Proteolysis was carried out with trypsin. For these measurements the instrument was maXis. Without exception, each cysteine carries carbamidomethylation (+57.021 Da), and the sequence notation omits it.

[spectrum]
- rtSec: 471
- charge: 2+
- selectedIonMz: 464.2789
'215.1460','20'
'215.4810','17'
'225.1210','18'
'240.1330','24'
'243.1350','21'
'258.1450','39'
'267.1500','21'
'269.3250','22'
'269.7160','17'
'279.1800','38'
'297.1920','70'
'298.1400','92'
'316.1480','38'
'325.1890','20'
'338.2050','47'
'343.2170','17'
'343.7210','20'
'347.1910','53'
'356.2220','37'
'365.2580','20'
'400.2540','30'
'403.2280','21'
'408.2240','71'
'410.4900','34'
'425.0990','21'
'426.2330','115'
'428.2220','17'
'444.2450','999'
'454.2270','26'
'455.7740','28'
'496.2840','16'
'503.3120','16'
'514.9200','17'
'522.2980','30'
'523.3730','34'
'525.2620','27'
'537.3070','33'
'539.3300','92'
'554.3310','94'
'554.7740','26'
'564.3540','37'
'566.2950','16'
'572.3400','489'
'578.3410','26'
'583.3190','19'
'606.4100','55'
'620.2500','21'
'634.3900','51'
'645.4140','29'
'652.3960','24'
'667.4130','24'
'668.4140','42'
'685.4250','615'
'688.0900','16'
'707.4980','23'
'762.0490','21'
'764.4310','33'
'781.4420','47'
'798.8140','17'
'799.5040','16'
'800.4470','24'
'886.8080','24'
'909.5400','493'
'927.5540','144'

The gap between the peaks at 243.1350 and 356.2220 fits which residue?
The spacing comes out at 113.0870. That corresponds to leucine or isoleucine (L/I), residue mass 113.0841.

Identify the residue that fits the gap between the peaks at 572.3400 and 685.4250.
Gap: 113.0850 | Match: leucine or isoleucine (L/I) | Residue mass: 113.0841

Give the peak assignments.
b2-H2O 225.1210 | b2 243.1350 | y2-H2O 258.1450 | internal KPA 297.1920 | internal PAE 298.1400 | b3-H2O 338.2050 | y6^2 343.2170 | y3 347.1910 | b3 356.2220 | y4-H2O 426.2330 | y4 444.2450 | precursor-NH3^2 455.7740 | y5-H2O 554.3310 | y5 572.3400 | b6-H2O 634.3900 | b6 652.3960 | y6-H2O 667.4130 | y6 685.4250 | b7-NH3 764.4310 | b7 781.4420 | precursor 927.5540

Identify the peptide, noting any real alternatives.
EIIKPAEK (confidence 99%)

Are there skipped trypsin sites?
No, none.

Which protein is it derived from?
Periostin (POSTN, Q15063), residues 490 to 497.